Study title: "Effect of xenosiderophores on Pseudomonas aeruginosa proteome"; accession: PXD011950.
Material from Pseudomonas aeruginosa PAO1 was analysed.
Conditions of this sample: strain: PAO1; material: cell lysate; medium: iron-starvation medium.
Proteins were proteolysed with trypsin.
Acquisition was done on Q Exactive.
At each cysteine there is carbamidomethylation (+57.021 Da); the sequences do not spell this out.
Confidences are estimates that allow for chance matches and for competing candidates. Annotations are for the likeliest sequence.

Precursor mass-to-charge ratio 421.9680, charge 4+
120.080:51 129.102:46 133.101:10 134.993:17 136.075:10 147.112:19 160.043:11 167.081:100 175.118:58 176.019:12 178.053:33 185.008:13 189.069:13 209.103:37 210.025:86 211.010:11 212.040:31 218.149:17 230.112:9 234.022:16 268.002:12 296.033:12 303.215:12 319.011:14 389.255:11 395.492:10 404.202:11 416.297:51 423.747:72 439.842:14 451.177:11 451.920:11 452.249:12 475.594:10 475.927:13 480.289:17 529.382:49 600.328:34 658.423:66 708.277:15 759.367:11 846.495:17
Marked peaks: y7^2 423.75; y5 658.42; y1 175.12; y3 416.30; y4 529.38; y10-NH3^2 600.33; y8^2 480.29; y7 846.50; b6-H2O 708.28; y12^3 isotope 475.93; y2 303.22; y11^3 451.92; b4-H2O 451.18; y12^3 475.59
Candidate sequences:
- EMAHQELGMELLKR | confident, 99%
Formula: C71H121N21O22S2; Precursor mass error: -0.4 ppm; Explained intensity: 40%; Bonds covered: 9 of 13; Protein match: Translation initiation factor IF-3 (infC, Q9I0A0); Species: Pseudomonas aeruginosa